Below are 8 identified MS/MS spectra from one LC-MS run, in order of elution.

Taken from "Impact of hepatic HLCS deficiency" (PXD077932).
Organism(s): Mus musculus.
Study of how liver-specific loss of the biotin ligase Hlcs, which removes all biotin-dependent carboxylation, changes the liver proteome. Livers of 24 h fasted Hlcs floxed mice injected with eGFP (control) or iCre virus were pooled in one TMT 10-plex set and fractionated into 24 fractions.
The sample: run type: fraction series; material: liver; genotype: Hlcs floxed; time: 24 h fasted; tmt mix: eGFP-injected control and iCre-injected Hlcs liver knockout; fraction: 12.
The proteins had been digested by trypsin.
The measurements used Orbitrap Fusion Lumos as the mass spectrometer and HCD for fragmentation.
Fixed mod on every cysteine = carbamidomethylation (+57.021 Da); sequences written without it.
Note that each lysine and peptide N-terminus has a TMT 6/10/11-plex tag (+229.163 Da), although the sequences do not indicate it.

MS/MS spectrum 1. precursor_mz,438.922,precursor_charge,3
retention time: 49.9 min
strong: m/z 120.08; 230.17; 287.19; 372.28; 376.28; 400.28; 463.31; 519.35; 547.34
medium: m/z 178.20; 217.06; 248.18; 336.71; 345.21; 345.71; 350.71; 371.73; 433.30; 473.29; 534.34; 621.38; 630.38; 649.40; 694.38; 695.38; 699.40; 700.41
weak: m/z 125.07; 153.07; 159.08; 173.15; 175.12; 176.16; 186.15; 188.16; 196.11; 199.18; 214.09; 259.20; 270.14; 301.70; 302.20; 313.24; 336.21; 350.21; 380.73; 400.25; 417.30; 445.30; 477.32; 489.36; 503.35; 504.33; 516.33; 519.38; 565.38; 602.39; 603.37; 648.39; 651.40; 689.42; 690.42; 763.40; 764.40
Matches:
  GLFM[Oxidation]SASK - near certain, 99%
Molecular formula: C53[13C]8H101N11[15N]2O16S; Organism: Mus musculus
Explained peaks: 376.28 -> y1 +K; 463.31 -> y2 +S; 534.34 -> y3 +A; 621.38 -> y4 +S; 287.19 -> b1 +G; 400.28 -> b2 +L; 547.34 -> b3 +F; 694.38 -> b4 +M[Oxidation]; 445.30 -> y2-H2O; 516.33 -> y3-H2O; 603.37 -> y4-H2O; 630.38 -> b4-CH4SO; 763.40 -> b5-H2O; 259.20 -> a1; 372.28 -> a2; 519.35 -> a3; 159.08 -> internal SA; 120.08 -> imm. F; 230.17 -> tag ion

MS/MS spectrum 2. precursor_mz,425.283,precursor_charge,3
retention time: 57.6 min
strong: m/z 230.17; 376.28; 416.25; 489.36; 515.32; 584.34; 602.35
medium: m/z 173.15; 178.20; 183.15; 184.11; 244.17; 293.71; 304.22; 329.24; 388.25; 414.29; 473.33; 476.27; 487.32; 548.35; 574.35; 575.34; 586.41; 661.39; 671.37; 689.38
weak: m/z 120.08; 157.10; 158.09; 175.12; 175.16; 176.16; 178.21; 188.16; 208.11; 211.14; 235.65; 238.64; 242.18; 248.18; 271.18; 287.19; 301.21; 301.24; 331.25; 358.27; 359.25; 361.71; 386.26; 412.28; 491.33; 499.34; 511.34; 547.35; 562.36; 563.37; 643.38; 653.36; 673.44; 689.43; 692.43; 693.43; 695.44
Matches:
  VM[Oxidation]VILPK - near certain, 99%
Molecular formula: C54[13C]8H110N10[15N]2O13S; Organism: Mus musculus
Explained peaks: 376.28 -> y1 +K; 473.33 -> y2 +P; 586.41 -> y3 +L; 293.71 -> y3²⁺; 329.24 -> b1 +V; 476.27 -> b2 +M[Oxidation]; 575.34 -> b3 +V; 358.27 -> y1-H2O; 359.25 -> y1-NH3; 412.28 -> b2-CH4SO; 511.34 -> b3-CH4SO; 301.24 -> a1; 547.35 -> a3; 230.17 -> tag ion

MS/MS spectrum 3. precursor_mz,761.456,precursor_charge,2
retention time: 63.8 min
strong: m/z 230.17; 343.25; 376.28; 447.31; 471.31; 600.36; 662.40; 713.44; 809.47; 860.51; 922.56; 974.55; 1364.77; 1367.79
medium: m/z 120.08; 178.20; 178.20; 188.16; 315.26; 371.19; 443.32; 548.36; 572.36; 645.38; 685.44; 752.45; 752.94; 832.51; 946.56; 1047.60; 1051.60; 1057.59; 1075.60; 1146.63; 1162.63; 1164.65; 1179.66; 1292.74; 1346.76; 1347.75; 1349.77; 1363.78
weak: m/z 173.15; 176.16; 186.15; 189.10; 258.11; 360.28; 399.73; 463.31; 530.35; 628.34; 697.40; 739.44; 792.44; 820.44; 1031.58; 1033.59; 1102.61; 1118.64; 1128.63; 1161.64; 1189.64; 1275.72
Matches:
  LQEIFNTAK - near certain, 99%
Molecular formula: C64[13C]8H118N14[15N]2O19; Organism: Mus musculus
Explained peaks: 376.28 -> y1 +K; 447.31 -> y2 +A; 548.36 -> y3 +T; 662.40 -> y4 +N; 809.47 -> y5 +F; 922.56 -> y6 +I; 1051.60 -> y7 +E; 1179.66 -> y8 +Q; 343.25 -> b1 +L; 471.31 -> b2 +Q; 600.36 -> b3 +E; 713.44 -> b4 +I; 860.51 -> b5 +F; 974.55 -> b6 +N; 1075.60 -> b7 +T; 1146.63 -> b8 +A; 530.35 -> y3-H2O; 645.38 -> y4-NH3; 792.44 -> y5-NH3; 1033.59 -> y7-H2O; 1161.64 -> y8-H2O; 1162.63 -> y8-NH3; 1057.59 -> b7-H2O; 1128.63 -> b8-H2O; 315.26 -> a1; 443.32 -> a2; 572.36 -> a3; 685.44 -> a4; 832.51 -> a5; 946.56 -> a6; 1047.60 -> a7; 1118.64 -> a8; 752.45 -> parent-H2O²⁺; 752.94 -> parent-NH3²⁺; 258.11 -> internal QE; 371.19 -> internal QEI; 120.08 -> imm. F; 230.17 -> tag ion

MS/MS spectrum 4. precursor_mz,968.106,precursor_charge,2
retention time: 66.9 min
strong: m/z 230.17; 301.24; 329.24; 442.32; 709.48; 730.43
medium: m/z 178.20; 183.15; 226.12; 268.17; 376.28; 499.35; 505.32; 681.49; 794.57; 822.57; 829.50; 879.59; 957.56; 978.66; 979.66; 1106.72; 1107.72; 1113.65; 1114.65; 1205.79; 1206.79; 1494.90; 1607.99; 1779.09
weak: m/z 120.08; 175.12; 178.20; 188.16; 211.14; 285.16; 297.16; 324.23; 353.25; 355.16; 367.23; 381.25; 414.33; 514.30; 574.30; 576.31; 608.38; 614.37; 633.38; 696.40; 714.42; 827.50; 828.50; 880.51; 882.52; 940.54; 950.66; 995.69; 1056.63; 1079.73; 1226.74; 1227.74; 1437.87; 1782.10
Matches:
  VLGPLIGVQVPQEK - near certain, 99%
Molecular formula: C84[13C]8H157N19[15N]2O23; Organism: Mus musculus
Explained peaks: 376.28 -> y1 +K; 505.32 -> y2 +E; 633.38 -> y3 +Q; 730.43 -> y4 +P; 829.50 -> y5 +V; 957.56 -> y6 +Q; 1056.63 -> y7 +V; 1113.65 -> y8 +G; 1226.74 -> y9 +I; 329.24 -> b1 +V; 442.32 -> b2 +L; 499.35 -> b3 +G; 709.48 -> b5 +PL; 822.57 -> b6 +I; 879.59 -> b7 +G; 978.66 -> b8 +V; 1106.72 -> b9 +Q; 1205.79 -> b10 +V; 940.54 -> y6-NH3; 301.24 -> a1; 414.33 -> a2; 681.49 -> a5; 794.57 -> a6; 950.66 -> a8; 183.15 -> internal PL-CO; 211.14 -> internal PL; 226.12 -> internal PQ; 268.17 -> internal LGP; 285.16 -> internal GVQ; 324.23 -> internal PLI; 355.16 -> internal PQE; 381.25 -> internal LGPL; 608.38 -> internal PLIGVQ; 230.17 -> tag ion; 979.66 -> b8 iso1; 1114.65 -> y8 iso1; 1227.74 -> y9 iso1

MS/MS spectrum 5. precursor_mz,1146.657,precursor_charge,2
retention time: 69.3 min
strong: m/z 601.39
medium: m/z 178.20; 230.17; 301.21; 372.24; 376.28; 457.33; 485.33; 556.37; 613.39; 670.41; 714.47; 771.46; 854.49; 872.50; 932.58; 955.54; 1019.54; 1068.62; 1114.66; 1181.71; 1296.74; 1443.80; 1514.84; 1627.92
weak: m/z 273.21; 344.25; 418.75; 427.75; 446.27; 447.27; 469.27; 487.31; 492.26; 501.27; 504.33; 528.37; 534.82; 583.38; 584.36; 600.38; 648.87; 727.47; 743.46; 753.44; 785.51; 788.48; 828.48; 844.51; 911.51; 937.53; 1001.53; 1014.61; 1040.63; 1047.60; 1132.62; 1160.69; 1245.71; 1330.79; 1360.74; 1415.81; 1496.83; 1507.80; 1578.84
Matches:
  AALAGGTTM[Oxidation]IIDFAIPQK - near certain, 99%
Molecular formula: C98[13C]8H176N22[15N]2O29S; Organism: Mus musculus
Explained peaks: 376.28 -> y1 +K; 504.33 -> y2 +Q; 601.39 -> y3 +P; 714.47 -> y4 +I; 785.51 -> y5 +A; 932.58 -> y6 +F; 1047.60 -> y7 +D; 1160.69 -> y8 +I; 301.21 -> b1 +A; 372.24 -> b2 +A; 485.33 -> b3 +L; 556.37 -> b4 +A; 613.39 -> b5 +G; 670.41 -> b6 +G; 771.46 -> b7 +T; 872.50 -> b8 +T; 1019.54 -> b9 +M[Oxidation]; 1132.62 -> b10 +I; 1245.71 -> b11 +I; 1360.74 -> b12 +D; 1507.80 -> b13 +F; 1578.84 -> b14 +A; 487.31 -> y2-NH3; 583.38 -> y3-H2O; 584.36 -> y3-NH3; 753.44 -> b7-H2O; 854.49 -> b8-H2O; 955.54 -> b9-CH4SO; 1001.53 -> b9-H2O; 1068.62 -> b10-CH4SO; 1181.71 -> b11-CH4SO; 1296.74 -> b12-CH4SO; 1443.80 -> b13-CH4SO; 1514.84 -> b14-CH4SO; 1627.92 -> b15-CH4SO; 273.21 -> a1; 344.25 -> a2; 457.33 -> a3; 528.37 -> a4; 743.46 -> a7; 844.51 -> a8; 1114.66 -> parent-CH4SO²⁺; 230.17 -> tag ion

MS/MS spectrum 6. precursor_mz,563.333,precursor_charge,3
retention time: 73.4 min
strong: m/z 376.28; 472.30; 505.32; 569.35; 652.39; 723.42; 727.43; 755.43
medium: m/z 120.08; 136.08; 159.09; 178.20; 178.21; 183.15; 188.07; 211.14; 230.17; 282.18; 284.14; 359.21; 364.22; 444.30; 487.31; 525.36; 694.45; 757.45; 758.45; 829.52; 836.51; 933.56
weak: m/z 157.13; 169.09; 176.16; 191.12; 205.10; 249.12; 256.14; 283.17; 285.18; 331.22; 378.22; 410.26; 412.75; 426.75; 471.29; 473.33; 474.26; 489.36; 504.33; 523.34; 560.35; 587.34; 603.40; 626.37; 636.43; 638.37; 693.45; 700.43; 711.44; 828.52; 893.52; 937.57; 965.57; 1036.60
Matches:
  ELPWPLAFEK - near certain, 99%
Molecular formula: C77[13C]8H128N14[15N]2O19
Explained peaks: 376.28 -> y1 +K; 505.32 -> y2 +E; 652.39 -> y3 +F; 723.42 -> y4 +A; 836.51 -> y5 +L; 933.56 -> y6 +P; 359.21 -> b1 +E; 472.30 -> b2 +L; 569.35 -> b3 +P; 755.43 -> b4 +W; 965.57 -> b6 +PL; 1036.60 -> b7 +A; 487.31 -> y2-H2O; 331.22 -> a1; 444.30 -> a2; 727.43 -> a4; 937.57 -> a6; 183.15 -> internal LP-CO; 211.14 -> internal LP; 256.14 -> internal PW-CO; 282.18 -> internal PLA; 284.14 -> internal PW; 120.08 -> imm. F; 159.09 -> imm. W; 230.17 -> tag ion

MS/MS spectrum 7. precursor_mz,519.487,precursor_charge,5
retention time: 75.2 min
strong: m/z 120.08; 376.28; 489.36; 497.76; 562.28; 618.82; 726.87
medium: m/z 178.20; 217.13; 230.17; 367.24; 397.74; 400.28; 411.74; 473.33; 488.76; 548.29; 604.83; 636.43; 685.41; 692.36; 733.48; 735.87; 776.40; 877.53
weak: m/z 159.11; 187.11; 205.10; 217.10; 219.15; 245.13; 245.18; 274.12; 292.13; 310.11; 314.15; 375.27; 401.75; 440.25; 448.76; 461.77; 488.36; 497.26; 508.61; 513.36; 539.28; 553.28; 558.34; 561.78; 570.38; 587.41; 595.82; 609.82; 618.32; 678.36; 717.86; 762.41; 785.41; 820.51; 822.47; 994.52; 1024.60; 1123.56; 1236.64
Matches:
  AVIGDHGDEIFSVFGSPFLK - near certain, 99%
Molecular formula: C116[13C]8H187N25[15N]2O33; Organism: Mus musculus
Explained peaks: 376.28 -> y1 +K; 489.36 -> y2 +L; 245.18 -> y2²⁺; 636.43 -> y3 +F; 733.48 -> y4 +P; 367.24 -> y4²⁺; 820.51 -> y5 +S; 877.53 -> y6 +G; 1024.60 -> y7 +F; 400.28 -> b2 +AV; 513.36 -> b3 +I; 570.38 -> b4 +G; 685.41 -> b5 +D; 822.47 -> b6 +H; 411.74 -> b6²⁺; 440.25 -> b7²⁺ +G; 994.52 -> b8 +D; 497.76 -> b8²⁺; 1123.56 -> b9 +E; 562.28 -> b9²⁺; 1236.64 -> b10 +I; 618.82 -> b10²⁺; 692.36 -> b11²⁺ +F; 735.87 -> b12²⁺ +S; 785.41 -> b13²⁺ +V; 401.75 -> y5-H2O²⁺; 488.76 -> b8-H2O²⁺; 553.28 -> b9-H2O²⁺; 609.82 -> b10-H2O²⁺; 726.87 -> b12-H2O²⁺; 776.40 -> b13-H2O²⁺; 159.11 -> internal SV-CO; 187.11 -> internal SV; 205.10 -> internal FG; 217.13 -> internal PF-CO; 245.13 -> internal PF; 274.12 -> internal FGS-H2O; 292.13 -> internal FGS; 310.11 -> internal GDH; 120.08 -> imm. F; 230.17 -> tag ion

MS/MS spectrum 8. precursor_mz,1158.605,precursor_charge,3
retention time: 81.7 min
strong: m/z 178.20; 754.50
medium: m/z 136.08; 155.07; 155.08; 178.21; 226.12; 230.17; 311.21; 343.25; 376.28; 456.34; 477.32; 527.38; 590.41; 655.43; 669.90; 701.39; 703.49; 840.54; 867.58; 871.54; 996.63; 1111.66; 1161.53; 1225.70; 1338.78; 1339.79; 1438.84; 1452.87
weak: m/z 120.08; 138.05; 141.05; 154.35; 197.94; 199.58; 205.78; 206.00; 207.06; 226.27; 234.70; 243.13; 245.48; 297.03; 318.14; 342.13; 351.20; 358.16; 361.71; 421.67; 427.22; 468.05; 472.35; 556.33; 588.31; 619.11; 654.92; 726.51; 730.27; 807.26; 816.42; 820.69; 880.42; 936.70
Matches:
  IIAQVLEDNLLPGAICSLVCGGADIGTTM[Oxidation]AR - very likely, 90%
Molecular formula: C145[13C]4H254N39[15N]O48S3; Organism: Mus musculus
Explained peaks: 880.42 -> y8; 343.25 -> b1 +I; 456.34 -> b2 +I; 527.38 -> b3 +A; 655.43 -> b4 +Q; 754.50 -> b5 +V; 867.58 -> b6 +L; 996.63 -> b7 +E; 1111.66 -> b8 +D; 1225.70 -> b9 +N; 1338.78 -> b10 +L; 588.31 -> y6-CH4SO; 318.14 -> y6-NH3²⁺; 701.39 -> y7-CH4SO; 816.42 -> y8-CH4SO; 1161.53 -> y12-CH4SO; 726.51 -> a5; 226.12 -> internal PGA; 358.16 -> internal LED; 230.17 -> tag ion; 1339.79 -> b10 iso1